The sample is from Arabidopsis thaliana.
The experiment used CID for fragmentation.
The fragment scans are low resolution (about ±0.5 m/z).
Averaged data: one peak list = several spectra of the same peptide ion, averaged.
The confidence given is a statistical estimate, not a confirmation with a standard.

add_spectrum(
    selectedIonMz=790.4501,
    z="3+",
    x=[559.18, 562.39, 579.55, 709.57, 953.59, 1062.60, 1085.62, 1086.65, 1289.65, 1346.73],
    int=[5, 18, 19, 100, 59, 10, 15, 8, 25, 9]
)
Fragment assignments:
709.57 b(11) 2+
1289.65 b(9)
579.55 y(2)
562.39 y(2)-NH3
1062.60 y(7)-H2O
1346.73 b(10)
559.18 b(3)-NH3
ID: [+304.2054]-GVDVILDC[+57.0215]IGAPYLQK[+304.2054] 60%